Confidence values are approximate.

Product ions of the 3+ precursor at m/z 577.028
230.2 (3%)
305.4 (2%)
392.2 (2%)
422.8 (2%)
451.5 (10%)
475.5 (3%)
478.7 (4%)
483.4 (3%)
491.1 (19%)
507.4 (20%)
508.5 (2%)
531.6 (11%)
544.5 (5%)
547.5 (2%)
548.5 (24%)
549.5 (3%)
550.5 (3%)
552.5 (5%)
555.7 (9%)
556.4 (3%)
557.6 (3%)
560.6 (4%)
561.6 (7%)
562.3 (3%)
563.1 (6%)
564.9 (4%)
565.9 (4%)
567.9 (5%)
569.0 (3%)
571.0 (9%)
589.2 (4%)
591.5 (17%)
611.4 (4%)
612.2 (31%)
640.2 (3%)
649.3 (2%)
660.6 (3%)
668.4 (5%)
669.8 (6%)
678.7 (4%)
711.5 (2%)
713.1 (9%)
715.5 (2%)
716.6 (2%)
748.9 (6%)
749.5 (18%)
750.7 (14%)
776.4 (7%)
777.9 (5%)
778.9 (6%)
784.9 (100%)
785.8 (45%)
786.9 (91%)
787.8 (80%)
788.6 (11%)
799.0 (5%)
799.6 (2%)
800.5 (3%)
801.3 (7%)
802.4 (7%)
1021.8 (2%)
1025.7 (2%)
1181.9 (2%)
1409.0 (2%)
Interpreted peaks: 392.2 b1+, 451.5 y1+, 491.1 y3++, 507.4 b2+, 508.5 b2+ isotope, 531.6 y2-NH3+, 548.5 y2+, 549.5 y2+ isotope, 555.7 y4++, 591.5 b5++, 612.2 y5++, 640.2 b6++, 669.8 y6++, 749.5 b4+, 1181.9 b5+
Hits:
  [+304.2071]-SDIEK[+304.2071]PK[+304.2071] (very high)
Modifications: a TMTpro tag on the N-terminus, a TMTpro tag on K5 and a TMTpro tag on K7
Formula: C59[13C]21H136N12[15N]6O22
Calculated mass: 1728.0603 Da
Explained intensity: 26%
Bond coverage: 6 of 6
From protein: Zinc finger CCHC domain-containing protein 7 (ZCCHC7, Q8N3Z6)
Residues: 135-141
Organism: Homo sapiens
Stretches of unproven order: none

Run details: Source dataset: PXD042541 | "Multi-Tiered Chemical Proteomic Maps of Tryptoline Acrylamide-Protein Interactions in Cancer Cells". The specimen is from Homo sapiens. Proteins were digested with trypsin. Fragmented by CID. MS2 resolution: low (0.5 m/z tolerance).